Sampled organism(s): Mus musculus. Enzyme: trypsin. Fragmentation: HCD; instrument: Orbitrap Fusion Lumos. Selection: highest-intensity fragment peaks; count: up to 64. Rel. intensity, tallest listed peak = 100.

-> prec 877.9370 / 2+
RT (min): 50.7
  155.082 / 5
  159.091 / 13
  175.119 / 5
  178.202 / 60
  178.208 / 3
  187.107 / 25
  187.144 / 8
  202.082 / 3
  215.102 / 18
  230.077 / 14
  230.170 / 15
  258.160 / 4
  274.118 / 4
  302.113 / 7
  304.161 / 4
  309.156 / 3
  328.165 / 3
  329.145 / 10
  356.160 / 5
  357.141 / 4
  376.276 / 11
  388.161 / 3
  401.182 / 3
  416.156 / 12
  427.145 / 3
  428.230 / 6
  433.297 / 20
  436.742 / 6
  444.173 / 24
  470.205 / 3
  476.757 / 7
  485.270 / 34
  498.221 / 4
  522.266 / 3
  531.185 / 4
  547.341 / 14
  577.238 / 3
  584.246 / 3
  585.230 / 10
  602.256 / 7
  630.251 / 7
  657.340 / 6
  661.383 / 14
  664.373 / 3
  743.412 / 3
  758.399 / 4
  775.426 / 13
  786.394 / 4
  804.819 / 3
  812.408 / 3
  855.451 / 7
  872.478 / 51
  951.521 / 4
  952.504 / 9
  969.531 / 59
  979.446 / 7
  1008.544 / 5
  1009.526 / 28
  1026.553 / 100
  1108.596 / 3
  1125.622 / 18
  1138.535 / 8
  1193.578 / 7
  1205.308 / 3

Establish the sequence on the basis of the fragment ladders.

Precursor neutral mass is 1753.859 Da (m/z 877.9370, charge state 2+).

y series, C-terminal residue first, counted from water plus a proton (19.018):
y1 376.276: +357.258 = K(+229.16)
y2 433.297: +57.021 = G
y3 547.341: +114.044 = N
y4 661.383: +114.042 = N
y5 775.426: +114.043 = N
y6 872.478: +97.052 = P
y7 969.531: +97.053 = P
y8 1026.553: +57.022 = G
y9 1125.622: +99.069 = V
From the final y ion to the full peptide (MH+): 629.24 = a gap, left open

Reading from the N-terminal end, the b series starts at a proton (1.007):
b2 215.102: +214.095 = tentatively D + V, order unknown
b3 329.145: +114.043 = N
b4 444.173: +115.028 = D
b5 630.251: +186.078 = W

Combined: {214.095}NDWVGPPNNNGK[+229.1629]. These steps give only the mass of each gap.

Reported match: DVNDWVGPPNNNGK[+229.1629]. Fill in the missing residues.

214.095 Da is DV, whose residues add up to 214.095.
The peptide's calculated mass is 1753.859 Da.

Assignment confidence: 0.99
Matched peaks: 155.082 internal GP; 159.091 immonium W; 187.107 a2; 202.082 internal ND-CO; 215.102 b2; 230.077 internal ND; 230.170 cleaved tag; 274.118 internal DW-CO; 302.113 internal DW; 309.156 internal PPN; 329.145 b3; 376.276 y1; 401.182 internal DWV; 416.156 internal NDW; 427.145 b4-NH3; 433.297 y2; 444.173 b4; 476.757 y7-NH3++; 485.270 y7++; 547.341 y3; 602.256 a5; 630.251 b5; 661.383 y4; 758.399 y5-NH3; 775.426 y5; 855.451 y6-NH3; 872.478 y6; 952.504 y7-NH3; 969.531 y7; 1009.526 y8-NH3; 1026.553 y8; 1108.596 y9-NH3; 1125.622 y9